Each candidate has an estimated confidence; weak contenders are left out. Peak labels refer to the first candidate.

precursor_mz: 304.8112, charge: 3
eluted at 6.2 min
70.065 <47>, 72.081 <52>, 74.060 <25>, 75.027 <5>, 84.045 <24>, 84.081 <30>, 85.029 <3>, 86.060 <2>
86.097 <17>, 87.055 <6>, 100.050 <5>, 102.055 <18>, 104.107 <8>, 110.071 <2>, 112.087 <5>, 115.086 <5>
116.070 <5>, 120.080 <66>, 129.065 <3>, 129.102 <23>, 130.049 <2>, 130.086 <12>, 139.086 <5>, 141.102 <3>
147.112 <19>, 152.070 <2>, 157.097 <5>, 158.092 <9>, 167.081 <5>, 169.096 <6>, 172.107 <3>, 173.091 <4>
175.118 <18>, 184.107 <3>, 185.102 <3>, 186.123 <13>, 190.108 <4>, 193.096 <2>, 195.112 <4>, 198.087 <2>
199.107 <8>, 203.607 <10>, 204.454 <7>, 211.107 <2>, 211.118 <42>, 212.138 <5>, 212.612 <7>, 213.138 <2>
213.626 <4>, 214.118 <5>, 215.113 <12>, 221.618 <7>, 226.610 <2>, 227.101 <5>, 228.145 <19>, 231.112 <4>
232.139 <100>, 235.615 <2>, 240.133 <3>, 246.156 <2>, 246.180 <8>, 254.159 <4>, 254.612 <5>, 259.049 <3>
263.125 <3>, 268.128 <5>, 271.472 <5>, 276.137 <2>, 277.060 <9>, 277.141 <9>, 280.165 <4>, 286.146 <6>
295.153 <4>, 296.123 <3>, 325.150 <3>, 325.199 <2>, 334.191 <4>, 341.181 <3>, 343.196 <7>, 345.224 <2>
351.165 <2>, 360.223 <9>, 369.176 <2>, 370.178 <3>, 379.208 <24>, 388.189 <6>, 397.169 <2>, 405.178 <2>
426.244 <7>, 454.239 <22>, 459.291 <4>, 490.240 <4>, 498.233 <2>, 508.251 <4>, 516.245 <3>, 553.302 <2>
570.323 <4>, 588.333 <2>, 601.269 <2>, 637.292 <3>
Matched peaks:
mz,ion
175.118,y1 +R
232.139,y2 +G
379.208,y3 +F
190.108,y3++
508.251,y4 +E
637.292,y5 +E
276.137,b2 +M[+15.9949]K
405.178,b3 +E
158.092,y1-NH3
215.113,y2-NH3
490.240,y4-H2O
212.138,b2-CH4SO
341.181,b3-CH4SO
84.045,immonium E-H2O
84.081,immonium K-NH3
102.055,immonium E
112.087,immonium R-NH3
120.080,immonium F
Peptide call: M[+15.9949]KEEFGR
How sure: probable, 95%
Mods: oxidation on M1
Monoisotopic mass: 911.4171 Da
Error: -5.8 ppm
Bonds covered: 5 of 6
Precursor neutral mass: 911.412 Da

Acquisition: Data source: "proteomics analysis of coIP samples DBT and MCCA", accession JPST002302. The sample was taken from Mus musculus. Recorded for this sample: genotype: wild type; treatment: anti-MCCA antibody pull-down. Protease: trypsin. Spectra were recorded on Q Exactive using HCD fragmentation.